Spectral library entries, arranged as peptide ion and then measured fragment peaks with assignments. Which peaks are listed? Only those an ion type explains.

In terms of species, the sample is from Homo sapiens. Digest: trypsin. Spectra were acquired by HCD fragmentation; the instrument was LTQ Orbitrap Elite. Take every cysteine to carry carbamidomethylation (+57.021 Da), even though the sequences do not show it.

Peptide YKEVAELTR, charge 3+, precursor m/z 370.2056
* 102.056 -> 354 <E immonium>
* 136.076 -> 1000 <Y immonium>
* 158.093 -> 98 <y_1-NH3>
* 175.119 -> 519 <y_1>
* 259.141 -> 123 <y_2-NH3>
* 259.654 -> 148 <y_4^2>
* 276.167 -> 663 <y_2>
* 292.166 -> 134 <b_2>
* 389.251 -> 838 <y_3>
* 403.201 -> 69 <b_3-H2O>
* 421.208 -> 171 <b_3>
* 428.250 -> 65 <int(KEVA)>
* 500.283 -> 373 <y_4-H2O>
* 518.294 -> 617 <y_4>
* 520.280 -> 128 <b_4>
* 589.330 -> 105 <y_5>
* 591.315 -> 91 <b_5>
Confidence: 99%

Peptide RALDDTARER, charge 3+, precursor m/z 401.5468
* 102.056 -> 61 <E immonium>
* 112.088 -> 99 <R-NH3 immonium>
* 157.109 -> 59 <y_1-H2O>
* 158.092 -> 50 <y_1-NH3>
* 175.119 -> 252 <y_1>
* 228.148 -> 68 <b_2>
* 304.164 -> 82 <y_2>
* 316.677 -> 1000 <y_5^2>
* 327.665 -> 61 <b_6-H2O^2>
* 341.229 -> 65 <b_3>
* 374.191 -> 386 <y_6^2>
* 395.873 -> 176 <prec-NH3^3>
* 443.236 -> 120 <y_3-NH3>
* 456.255 -> 339 <b_4>
* 514.273 -> 99 <y_4-NH3>
* 523.768 -> 159 <y_9^2>
* 554.258 -> 77 <b_5-NH3>
* 571.284 -> 388 <b_5>
Confidence: 99%

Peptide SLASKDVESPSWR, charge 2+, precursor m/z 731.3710
* 173.129 -> 578 <a_2>
* 175.119 -> 422 <y_1>
* 201.124 -> 636 <b_2>
* 216.135 -> 374 <int(SK)>
* 272.160 -> 267 <b_3>
* 359.191 -> 83 <b_4>
* 545.284 -> 249 <y_4>
* 552.279 -> 254 <y_9^2>
* 595.793 -> 279 <y_10^2>
* 602.315 -> 195 <b_6>
* 631.314 -> 310 <y_11^2>
* 632.316 -> 516 <y_5>
* 701.382 -> 99 <b_7>
* 722.367 -> 129 <prec-H2O^2>
* 722.863 -> 133 <prec-NH3^2>
* 761.357 -> 436 <y_6>
* 860.426 -> 452 <y_7>
* 975.454 -> 1000 <y_8>
* 1103.551 -> 208 <y_9>
* 1190.589 -> 244 <y_10>
* 1261.614 -> 203 <y_11>
Confidence: 99%

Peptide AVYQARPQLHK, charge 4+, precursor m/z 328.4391
* 110.072 -> 369 <H immonium>
* 112.087 -> 52 <R-NH3 immonium>
* 129.103 -> 185 <y_1-H2O>
* 130.086 -> 105 <y_1-NH3>
* 136.076 -> 1000 <Y immonium>
* 143.118 -> 512 <a_2>
* 147.113 -> 138 <y_1>
* 171.113 -> 94 <b_2>
* 266.162 -> 53 <y_2-H2O>
* 284.172 -> 59 <y_2>
* 292.131 -> 44 <int(YQ)>
* 425.256 -> 210 <y_7^2>
* 480.776 -> 212 <y_8-NH3^2>
* 489.288 -> 156 <y_8^2>
* 570.818 -> 65 <y_9^2>
* 622.363 -> 25 <y_5>
Confidence: 99%

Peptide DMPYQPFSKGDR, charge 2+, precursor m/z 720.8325
* 101.071 -> 110 <Q immonium>
* 120.081 -> 36 <F immonium>
* 136.076 -> 122 <Y immonium>
* 175.119 -> 177 <y_1>
* 219.080 -> 200 <a_2>
* 247.075 -> 91 <b_2>
* 344.126 -> 51 <b_3>
* 347.167 -> 38 <y_3>
* 389.182 -> 384 <int(PYQ)>
* 458.737 -> 102 <y_8-H2O^2>
* 459.229 -> 154 <y_8-NH3^2>
* 562.293 -> 45 <y_5>
* 589.291 -> 69 <y_10-NH3^2>
* 597.799 -> 531 <y_10^2>
* 663.318 -> 64 <y_11^2>
* 709.360 -> 41 <y_6>
* 806.416 -> 1000 <y_7>
* 917.455 -> 68 <y_8-NH3>
* 934.472 -> 152 <y_8>
* 1097.538 -> 112 <y_9>
* 1194.591 -> 178 <y_10>
Confidence: 99%

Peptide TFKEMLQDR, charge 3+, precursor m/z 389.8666
* 101.071 -> 175 <Q immonium>
* 104.054 -> 169 <M immonium>
* 120.081 -> 665 <F immonium>
* 158.093 -> 160 <y_1-NH3>
* 175.119 -> 932 <y_1>
* 221.129 -> 695 <a_2>
* 240.135 -> 162 <int(KE-H2O)>
* 249.128 -> 93 <b_2>
* 258.145 -> 119 <int(KE)>
* 276.172 -> 97 <int(FK)>
* 290.146 -> 351 <y_2>
* 400.195 -> 133 <y_3-H2O>
* 401.178 -> 371 <y_3-NH3>
* 405.212 -> 93 <int(FKE)>
* 418.205 -> 1000 <y_3>
* 451.725 -> 98 <y_7-NH3^2>
* 460.240 -> 274 <y_7^2>
* 488.250 -> 170 <b_4-H2O>
* 506.264 -> 255 <b_4>
* 531.289 -> 432 <y_4>
* 637.306 -> 110 <b_5>
* 662.333 -> 417 <y_5>
* 773.354 -> 110 <y_6-H2O>
* 774.346 -> 102 <y_6-NH3>
* 791.372 -> 660 <y_6>
Confidence: 99%